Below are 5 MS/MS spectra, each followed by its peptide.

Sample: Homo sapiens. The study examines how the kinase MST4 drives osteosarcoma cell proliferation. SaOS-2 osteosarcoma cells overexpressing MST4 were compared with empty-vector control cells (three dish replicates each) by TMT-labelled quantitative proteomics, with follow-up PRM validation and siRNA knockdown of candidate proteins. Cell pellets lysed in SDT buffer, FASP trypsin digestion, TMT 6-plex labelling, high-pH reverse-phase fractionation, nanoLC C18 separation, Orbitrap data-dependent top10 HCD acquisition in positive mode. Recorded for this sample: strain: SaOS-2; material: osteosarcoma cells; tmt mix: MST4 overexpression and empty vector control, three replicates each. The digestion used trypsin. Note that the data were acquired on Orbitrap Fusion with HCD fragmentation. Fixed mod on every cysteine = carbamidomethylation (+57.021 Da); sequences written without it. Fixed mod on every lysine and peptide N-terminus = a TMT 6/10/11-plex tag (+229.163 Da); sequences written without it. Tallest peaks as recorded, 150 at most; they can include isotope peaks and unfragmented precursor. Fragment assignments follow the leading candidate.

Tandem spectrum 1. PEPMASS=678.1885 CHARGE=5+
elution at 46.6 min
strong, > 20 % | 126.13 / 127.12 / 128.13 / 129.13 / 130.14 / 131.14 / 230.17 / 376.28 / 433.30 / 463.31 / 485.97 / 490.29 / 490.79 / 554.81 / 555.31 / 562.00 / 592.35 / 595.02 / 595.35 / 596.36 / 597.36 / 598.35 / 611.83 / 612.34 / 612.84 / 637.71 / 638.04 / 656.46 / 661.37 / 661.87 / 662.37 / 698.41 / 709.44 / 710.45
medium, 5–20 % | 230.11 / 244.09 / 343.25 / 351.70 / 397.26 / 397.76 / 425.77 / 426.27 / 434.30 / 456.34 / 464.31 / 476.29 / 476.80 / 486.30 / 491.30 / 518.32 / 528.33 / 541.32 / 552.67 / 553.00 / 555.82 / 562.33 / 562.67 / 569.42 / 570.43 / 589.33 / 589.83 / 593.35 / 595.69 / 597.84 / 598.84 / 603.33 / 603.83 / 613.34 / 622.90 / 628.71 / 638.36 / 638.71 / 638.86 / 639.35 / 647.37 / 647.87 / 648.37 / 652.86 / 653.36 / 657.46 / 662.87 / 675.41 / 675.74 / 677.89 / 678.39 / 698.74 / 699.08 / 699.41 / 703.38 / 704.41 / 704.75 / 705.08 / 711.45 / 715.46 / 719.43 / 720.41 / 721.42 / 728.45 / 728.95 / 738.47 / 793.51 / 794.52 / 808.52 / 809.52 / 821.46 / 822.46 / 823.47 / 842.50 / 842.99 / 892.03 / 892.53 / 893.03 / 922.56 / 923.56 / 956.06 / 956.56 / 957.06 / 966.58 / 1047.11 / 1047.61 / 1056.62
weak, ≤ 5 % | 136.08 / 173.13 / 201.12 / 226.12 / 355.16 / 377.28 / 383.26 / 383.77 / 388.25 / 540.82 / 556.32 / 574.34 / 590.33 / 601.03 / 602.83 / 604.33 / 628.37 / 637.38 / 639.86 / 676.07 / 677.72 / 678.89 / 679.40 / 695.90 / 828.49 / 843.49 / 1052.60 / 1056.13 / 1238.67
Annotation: 126.13 [tag reporter] | 127.12 [tag reporter] | 128.13 [tag reporter] | 129.13 [tag reporter] | 130.14 [tag reporter] | 131.14 [tag reporter] | 230.17 [cleaved tag] | 351.70 [y4-H2O^2+] | 376.28 [y1] | 377.28 [y1 M+1] | 463.31 [y2] | 464.31 [y2 M+1] | 485.97 [b7^3+] | 486.30 [b7^3+ M+1] | 518.32 [b8^3+] | 562.00 [b9^3+] | 562.33 [b9^3+ M+1] | 562.67 [b9^3+ M+2] | 574.34 [y3-H2O] | 592.35 [y3] | 593.35 [y3 M+1] | 595.02 [b10^3+] | 595.35 [b10^3+ M+1] | 595.69 [b10^3+ M+2] | 622.90 [b5^2+] | 637.71 [b11^3+] | 638.04 [b11^3+ M+1] | 675.41 [b12^3+] | 675.74 [b12^3+ M+1] | 676.07 [b12^3+ M+2] | 703.38 [y4-NH3] | 704.41 [b13^3+] | 704.75 [b13^3+ M+1] | 705.08 [b13^3+ M+2] | 720.41 [y4] | 721.42 [y4 M+1] | 728.45 [b7^2+] | 728.95 [b7^2+ M+1] | 821.46 [y5] | 822.46 [y5 M+1] | 823.47 [y5 M+2] | 842.50 [b9^2+] | 842.99 [b9^2+ M+1] | 843.49 [b9^2+ M+2] | 892.03 [b10^2+] | 892.53 [b10^2+ M+1] | 893.03 [b10^2+ M+2] | 956.06 [b11^2+] | 956.56 [b11^2+ M+1] | 957.06 [b11^2+ M+2] | 1047.11 [b13-H2O^2+] | 1047.61 [b13-H2O^2+ M+1]
Likeliest peptide: KGNKEPNPMVQLSIQDVTQESK (99%)

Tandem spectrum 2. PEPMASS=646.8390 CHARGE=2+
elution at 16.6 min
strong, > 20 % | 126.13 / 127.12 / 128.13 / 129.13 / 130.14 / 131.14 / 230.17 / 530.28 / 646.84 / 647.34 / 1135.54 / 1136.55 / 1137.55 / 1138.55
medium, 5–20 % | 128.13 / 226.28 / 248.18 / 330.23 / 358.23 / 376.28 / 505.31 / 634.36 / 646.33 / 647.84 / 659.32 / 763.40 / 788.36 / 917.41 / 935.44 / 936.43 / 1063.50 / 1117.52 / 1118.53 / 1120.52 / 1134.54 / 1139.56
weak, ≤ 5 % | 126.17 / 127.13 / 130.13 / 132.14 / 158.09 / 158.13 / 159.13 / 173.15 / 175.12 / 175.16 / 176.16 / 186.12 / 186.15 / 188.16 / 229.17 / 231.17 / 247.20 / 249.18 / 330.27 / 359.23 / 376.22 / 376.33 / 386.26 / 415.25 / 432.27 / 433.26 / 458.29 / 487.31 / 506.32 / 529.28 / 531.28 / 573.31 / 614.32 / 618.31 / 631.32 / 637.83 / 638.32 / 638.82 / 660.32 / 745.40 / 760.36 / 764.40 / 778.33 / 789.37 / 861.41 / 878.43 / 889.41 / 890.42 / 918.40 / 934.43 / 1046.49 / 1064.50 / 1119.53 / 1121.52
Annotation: 126.13 [tag reporter] | 127.12 [tag reporter] | 127.13 [tag reporter] | 128.13 [tag reporter] | 128.13 [tag reporter] | 129.13 [tag reporter] | 130.13 [tag reporter] | 130.14 [tag reporter] | 131.14 [tag reporter] | 132.14 [tag reporter M+1] | 230.17 [cleaved tag] | 231.17 [cleaved tag M+1] | 330.23 [a1] | 358.23 [b1] | 359.23 [b1 M+1] | 376.28 [y1] | 415.25 [b2] | 487.31 [y2-H2O] | 505.31 [y2] | 506.32 [y2 M+1] | 530.28 [b3] | 531.28 [b3 M+1] | 634.36 [y3] | 637.83 [p-H2O^2+] | 638.32 [p-NH3^2+] | 638.82 [p-NH3^2+ M+1] | 646.84 [p^2+] | 647.34 [p^2+ M+1] | 647.84 [p^2+ M+2] | 659.32 [b4] | 660.32 [b4 M+1] | 745.40 [y4-H2O] | 760.36 [a5] | 763.40 [y4] | 764.40 [y4 M+1] | 788.36 [b5] | 789.37 [b5 M+1] | 861.41 [y5-NH3] | 878.43 [y5] | 889.41 [a6] | 890.42 [a6 M+1] | 917.41 [b6] | 935.44 [y6]
Likeliest peptide: QGDEEEK (99%)

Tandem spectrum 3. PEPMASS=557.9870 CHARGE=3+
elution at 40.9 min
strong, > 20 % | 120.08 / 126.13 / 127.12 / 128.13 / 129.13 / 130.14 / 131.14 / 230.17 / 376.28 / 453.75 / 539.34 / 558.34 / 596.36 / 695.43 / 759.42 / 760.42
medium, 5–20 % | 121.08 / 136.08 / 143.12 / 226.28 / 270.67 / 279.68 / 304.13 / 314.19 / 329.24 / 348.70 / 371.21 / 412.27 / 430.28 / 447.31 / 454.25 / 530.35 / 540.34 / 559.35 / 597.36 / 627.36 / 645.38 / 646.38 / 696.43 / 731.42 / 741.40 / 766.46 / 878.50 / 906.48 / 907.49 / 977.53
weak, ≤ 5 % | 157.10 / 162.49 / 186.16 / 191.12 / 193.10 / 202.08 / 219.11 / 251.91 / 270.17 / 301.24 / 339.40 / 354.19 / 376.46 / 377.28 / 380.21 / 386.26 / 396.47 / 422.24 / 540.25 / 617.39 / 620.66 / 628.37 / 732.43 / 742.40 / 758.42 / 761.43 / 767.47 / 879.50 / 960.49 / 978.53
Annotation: 120.08 [imm(F)] | 121.08 [imm(F) M+1] | 126.13 [tag reporter] | 127.12 [tag reporter] | 128.13 [tag reporter] | 129.13 [tag reporter] | 130.14 [tag reporter] | 131.14 [tag reporter] | 136.08 [imm(Y)] | 157.10 [VG internal] | 191.12 [FA-CO internal] | 202.08 [SN internal] | 219.11 [FA internal] | 230.17 [cleaved tag] | 270.17 [y2^2+] | 301.24 [a1] | 329.24 [b1] | 376.28 [y1] | 377.28 [y1 M+1] | 412.27 [b2-H2O] | 430.28 [b2] | 530.35 [a3] | 539.34 [y2] | 540.34 [y2 M+1] | 596.36 [y3] | 597.36 [y3 M+1] | 627.36 [b4-H2O] | 645.38 [b4] | 646.38 [b4 M+1] | 695.43 [y4] | 696.43 [y4 M+1] | 731.42 [a5] | 732.43 [a5 M+1] | 741.40 [b5-H2O] | 742.40 [b5-H2O M+1] | 759.42 [b5] | 760.42 [b5 M+1] | 761.43 [b5 M+2] | 766.46 [y5] | 767.47 [y5 M+1] | 906.48 [b6] | 907.49 [b6 M+1] | 960.49 [b7-NH3] | 977.53 [b7] | 978.53 [b7 M+1]
Likeliest peptide: VTQSNFAVGYK (99%)

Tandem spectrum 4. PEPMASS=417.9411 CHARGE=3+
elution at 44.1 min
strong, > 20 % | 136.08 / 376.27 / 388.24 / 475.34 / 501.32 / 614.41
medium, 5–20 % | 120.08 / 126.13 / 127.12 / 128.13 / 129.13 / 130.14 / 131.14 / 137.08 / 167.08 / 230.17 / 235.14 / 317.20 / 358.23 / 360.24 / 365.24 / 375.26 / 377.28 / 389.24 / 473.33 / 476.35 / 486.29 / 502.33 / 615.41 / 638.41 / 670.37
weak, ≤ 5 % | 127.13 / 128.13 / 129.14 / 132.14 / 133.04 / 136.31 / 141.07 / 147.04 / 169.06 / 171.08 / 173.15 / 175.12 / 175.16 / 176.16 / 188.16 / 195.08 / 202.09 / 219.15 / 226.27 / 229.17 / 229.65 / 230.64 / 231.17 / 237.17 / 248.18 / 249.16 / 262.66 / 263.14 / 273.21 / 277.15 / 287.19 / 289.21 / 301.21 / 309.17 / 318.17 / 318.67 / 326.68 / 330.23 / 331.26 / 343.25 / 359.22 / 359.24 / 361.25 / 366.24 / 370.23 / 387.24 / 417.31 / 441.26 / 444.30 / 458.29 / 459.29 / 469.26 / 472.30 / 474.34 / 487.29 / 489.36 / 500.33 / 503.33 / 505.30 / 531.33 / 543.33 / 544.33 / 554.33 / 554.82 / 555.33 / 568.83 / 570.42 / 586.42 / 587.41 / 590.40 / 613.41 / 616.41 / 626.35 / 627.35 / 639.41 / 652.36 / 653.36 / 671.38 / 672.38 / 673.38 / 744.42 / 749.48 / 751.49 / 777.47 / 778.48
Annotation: 126.13 [tag reporter] | 127.12 [tag reporter] | 127.13 [tag reporter] | 128.13 [tag reporter] | 128.13 [tag reporter] | 129.13 [tag reporter] | 129.14 [tag reporter] | 130.14 [tag reporter] | 131.14 [tag reporter] | 132.14 [tag reporter M+1] | 136.08 [imm(Y)] | 137.08 [imm(Y) M+1] | 230.17 [cleaved tag] | 231.17 [cleaved tag M+1] | 249.16 [LY-CO internal] | 277.15 [LY internal] | 289.21 [a1] | 317.20 [b1] | 360.24 [a2] | 361.25 [a2 M+1] | 370.23 [b2-H2O] | 376.27 [y1] | 377.28 [y1 M+1] | 388.24 [b2] | 389.24 [b2 M+1] | 473.33 [a3] | 475.34 [y2] | 476.35 [y2 M+1] | 501.32 [b3] | 502.33 [b3 M+1] | 503.33 [b3 M+2] | 586.42 [a4] | 614.41 [b4] | 615.41 [b4 M+1] | 616.41 [b4 M+2] | 638.41 [y3] | 639.41 [y3 M+1] | 749.48 [a5] | 751.49 [y4] | 777.47 [b5] | 778.48 [b5 M+1]
Likeliest peptide: SAILYVK (99%)

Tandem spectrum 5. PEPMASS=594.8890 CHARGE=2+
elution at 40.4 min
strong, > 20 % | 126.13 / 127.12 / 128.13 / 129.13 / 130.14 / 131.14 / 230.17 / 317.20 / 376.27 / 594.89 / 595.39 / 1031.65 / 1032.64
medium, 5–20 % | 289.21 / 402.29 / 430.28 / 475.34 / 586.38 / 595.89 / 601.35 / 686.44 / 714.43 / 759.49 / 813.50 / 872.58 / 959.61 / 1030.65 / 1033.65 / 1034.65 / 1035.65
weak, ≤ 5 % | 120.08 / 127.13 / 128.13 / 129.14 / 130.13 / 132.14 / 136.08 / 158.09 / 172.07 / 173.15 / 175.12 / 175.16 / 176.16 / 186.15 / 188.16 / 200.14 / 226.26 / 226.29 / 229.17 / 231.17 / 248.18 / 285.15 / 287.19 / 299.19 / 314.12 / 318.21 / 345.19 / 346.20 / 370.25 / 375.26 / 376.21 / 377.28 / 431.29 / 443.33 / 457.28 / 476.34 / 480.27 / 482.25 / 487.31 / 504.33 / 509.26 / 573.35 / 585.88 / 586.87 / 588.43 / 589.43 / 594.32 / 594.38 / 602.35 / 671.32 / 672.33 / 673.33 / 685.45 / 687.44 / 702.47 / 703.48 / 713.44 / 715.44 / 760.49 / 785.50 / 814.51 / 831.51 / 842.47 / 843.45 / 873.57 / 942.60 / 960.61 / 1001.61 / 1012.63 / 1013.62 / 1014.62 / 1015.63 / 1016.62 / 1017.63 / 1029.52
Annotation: 126.13 [tag reporter] | 127.12 [tag reporter] | 127.13 [tag reporter] | 128.13 [tag reporter] | 128.13 [tag reporter] | 129.13 [tag reporter] | 129.14 [tag reporter] | 130.13 [tag reporter] | 130.14 [tag reporter] | 131.14 [tag reporter] | 132.14 [tag reporter M+1] | 172.07 [GN internal] | 230.17 [cleaved tag] | 231.17 [cleaved tag M+1] | 285.15 [IGN internal] | 289.21 [a1] | 317.20 [b1] | 318.21 [b1 M+1] | 376.27 [y1] | 377.28 [y1 M+1] | 402.29 [a2] | 430.28 [b2] | 431.29 [b2 M+1] | 475.34 [y2] | 476.34 [y2 M+1] | 487.31 [b3] | 573.35 [a4] | 585.88 [p-H2O^2+] | 586.38 [p-NH3^2+] | 588.43 [y3] | 589.43 [y3 M+1] | 594.89 [p^2+] | 595.39 [p^2+ M+1] | 595.89 [p^2+ M+2] | 601.35 [b4] | 602.35 [b4 M+1] | 685.45 [y4-NH3] | 686.44 [a5] | 687.44 [a5 M+1] | 702.47 [y4] | 703.48 [y4 M+1] | 714.43 [b5] | 715.44 [b5 M+1] | 759.49 [y5] | 760.49 [y5 M+1] | 785.50 [a6] | 813.50 [b6] | 814.51 [b6 M+1] | 872.58 [y6] | 873.57 [y6 M+1]
Likeliest peptide: SIGNLVK (98%)